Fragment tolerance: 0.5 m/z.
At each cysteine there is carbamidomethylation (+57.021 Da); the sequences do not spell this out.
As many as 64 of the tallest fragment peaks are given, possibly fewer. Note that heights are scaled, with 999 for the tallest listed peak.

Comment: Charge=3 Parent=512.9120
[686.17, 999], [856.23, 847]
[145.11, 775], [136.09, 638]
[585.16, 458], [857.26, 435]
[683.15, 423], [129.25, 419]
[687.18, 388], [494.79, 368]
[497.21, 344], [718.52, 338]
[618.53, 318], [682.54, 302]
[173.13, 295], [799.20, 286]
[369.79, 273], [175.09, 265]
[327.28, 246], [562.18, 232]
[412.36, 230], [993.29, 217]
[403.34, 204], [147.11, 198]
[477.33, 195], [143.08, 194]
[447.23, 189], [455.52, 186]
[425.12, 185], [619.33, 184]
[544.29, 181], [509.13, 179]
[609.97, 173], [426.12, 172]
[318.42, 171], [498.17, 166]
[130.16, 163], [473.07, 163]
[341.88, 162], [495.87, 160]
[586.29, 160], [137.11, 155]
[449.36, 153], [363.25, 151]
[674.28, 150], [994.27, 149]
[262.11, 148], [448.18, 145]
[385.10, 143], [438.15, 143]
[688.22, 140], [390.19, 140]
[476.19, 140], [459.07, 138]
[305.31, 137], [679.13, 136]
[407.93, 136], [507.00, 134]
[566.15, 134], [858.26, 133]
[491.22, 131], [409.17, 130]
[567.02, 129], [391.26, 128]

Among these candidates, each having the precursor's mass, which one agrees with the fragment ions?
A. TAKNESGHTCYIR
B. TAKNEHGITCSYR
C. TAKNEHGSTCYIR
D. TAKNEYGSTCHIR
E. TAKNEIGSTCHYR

The answer is B. The b and y ions that match come to 12 for A, 16 for B, 13 for C, 14 for D and 11 for E.

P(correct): 99%
Peak labels: 175.09 (y1) | 425.12 (y3) | 585.16 (y4) | 686.17 (y5) | 799.20 (y6) | 856.23 (y7) | 993.29 (y8) | 497.21 (y8^2) | 562.18 (y9^2) | 618.53 (y10^2) | 683.15 (y11^2) | 718.52 (y12^2) | 173.13 (b2) | 544.29 (b5) | 369.79 (b7^2) | 145.11 (a2) | 507.00 (precursor-H2O^3) | 136.09 (immonium Y) | 586.29 (y4 iso1) | 687.18 (y5 iso1) | 857.26 (y7 iso1) | 994.27 (y8 iso1)